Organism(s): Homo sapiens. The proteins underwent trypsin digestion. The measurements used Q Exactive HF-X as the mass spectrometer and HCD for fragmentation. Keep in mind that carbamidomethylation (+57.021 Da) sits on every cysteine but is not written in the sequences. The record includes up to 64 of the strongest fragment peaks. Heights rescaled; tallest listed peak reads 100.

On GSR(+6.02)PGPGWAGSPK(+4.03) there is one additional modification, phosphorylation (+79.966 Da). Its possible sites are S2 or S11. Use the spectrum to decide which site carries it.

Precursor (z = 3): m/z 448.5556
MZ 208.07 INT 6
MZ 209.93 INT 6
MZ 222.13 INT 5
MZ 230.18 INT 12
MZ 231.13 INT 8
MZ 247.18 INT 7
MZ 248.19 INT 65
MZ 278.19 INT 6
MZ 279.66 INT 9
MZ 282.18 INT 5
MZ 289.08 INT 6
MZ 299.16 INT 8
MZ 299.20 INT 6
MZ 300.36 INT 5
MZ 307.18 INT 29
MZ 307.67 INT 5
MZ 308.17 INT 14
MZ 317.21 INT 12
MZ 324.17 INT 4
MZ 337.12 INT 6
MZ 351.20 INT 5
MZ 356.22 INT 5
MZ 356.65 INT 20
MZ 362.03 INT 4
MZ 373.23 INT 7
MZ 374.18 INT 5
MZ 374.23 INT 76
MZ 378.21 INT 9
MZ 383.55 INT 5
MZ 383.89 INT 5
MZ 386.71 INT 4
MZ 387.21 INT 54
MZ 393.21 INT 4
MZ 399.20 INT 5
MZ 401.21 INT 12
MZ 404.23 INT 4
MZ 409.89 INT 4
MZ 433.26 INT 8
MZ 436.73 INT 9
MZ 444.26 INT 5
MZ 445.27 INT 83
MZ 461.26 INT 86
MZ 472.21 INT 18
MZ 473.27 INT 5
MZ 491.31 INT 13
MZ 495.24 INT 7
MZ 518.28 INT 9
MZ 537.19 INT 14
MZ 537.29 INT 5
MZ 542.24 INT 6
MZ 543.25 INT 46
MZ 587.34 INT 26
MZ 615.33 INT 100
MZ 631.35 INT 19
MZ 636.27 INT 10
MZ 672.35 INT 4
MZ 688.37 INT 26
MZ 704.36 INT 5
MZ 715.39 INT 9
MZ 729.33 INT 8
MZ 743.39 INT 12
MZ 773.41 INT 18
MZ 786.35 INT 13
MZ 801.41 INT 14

GSR(+6.02)PGPGWAGS(+79.97)PK(+4.03), modified at S11. Compatible with b5 at 461.26, y5 at 543.25 and b7 at 615.33: S11. Not compatible: S2.

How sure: almost certain
Assignments: {"248.19": "y2", "472.21": "y4", "543.25": "y5", "729.33": "y6", "786.35": "y7", "307.18": "b3", "404.23": "b4", "461.26": "b5", "231.13": "b5++", "279.66": "b6++", "615.33": "b7", "308.17": "b7++", "801.41": "b8", "401.21": "b8++", "436.73": "b9++", "230.18": "y2-H2O", "317.21": "y3-H3PO4", "374.23": "y4-H3PO4", "445.27": "y5-H3PO4", "631.35": "y6-H3PO4", "356.65": "y6-NH3++", "688.37": "y7-H3PO4", "393.21": "y8-H3PO4++", "387.21": "b4-NH3", "222.13": "b5-H2O++", "299.16": "b7-H2O++", "433.26": "a5", "587.34": "a7", "773.41": "a8", "495.24": "internal PGPGW"}